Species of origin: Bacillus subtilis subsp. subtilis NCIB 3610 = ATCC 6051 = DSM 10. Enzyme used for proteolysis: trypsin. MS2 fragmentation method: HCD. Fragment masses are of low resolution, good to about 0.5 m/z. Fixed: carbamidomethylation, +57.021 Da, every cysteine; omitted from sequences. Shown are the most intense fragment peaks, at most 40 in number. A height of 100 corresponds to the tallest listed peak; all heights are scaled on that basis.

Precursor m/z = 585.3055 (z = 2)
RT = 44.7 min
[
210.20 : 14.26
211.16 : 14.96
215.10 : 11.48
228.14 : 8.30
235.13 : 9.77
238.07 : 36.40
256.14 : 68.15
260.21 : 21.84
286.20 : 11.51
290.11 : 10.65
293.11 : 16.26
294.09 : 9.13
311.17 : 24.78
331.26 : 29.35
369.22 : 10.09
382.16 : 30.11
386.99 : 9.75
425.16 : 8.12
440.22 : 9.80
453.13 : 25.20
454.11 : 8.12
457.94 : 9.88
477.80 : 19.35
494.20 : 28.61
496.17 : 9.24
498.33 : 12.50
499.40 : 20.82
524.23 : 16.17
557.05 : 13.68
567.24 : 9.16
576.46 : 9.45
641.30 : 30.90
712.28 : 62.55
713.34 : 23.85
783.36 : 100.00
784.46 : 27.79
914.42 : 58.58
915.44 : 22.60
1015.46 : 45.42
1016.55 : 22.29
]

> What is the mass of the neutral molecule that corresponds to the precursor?
1168.596 Da [(m/z − 1.00728) × 2].

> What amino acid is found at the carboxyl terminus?
The residue is lysine (K).

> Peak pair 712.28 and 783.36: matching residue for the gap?
A gap of 71.08 fits alanine (A), residue mass 71.04.

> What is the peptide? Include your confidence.
GPTMAAFYALK (99%)

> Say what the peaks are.
783.36	y7
256.14	b3
712.28	y6
914.42	y8
1015.46	y9
238.07	b3-H2O
641.30	y5
331.26	y3
494.20	y4
784.46	y7 13C
713.34	y6 13C
915.44	y8 13C
1016.55	y9 13C
260.21	y2
499.40	y9-H2O 2+
457.94	y8 2+
440.22	b5-H2O
386.99	b4
576.46	p-H2O 2+
228.14	a3

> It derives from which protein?
Putative dipeptidase YtjP (ytjP, O34944), residues 119 to 129.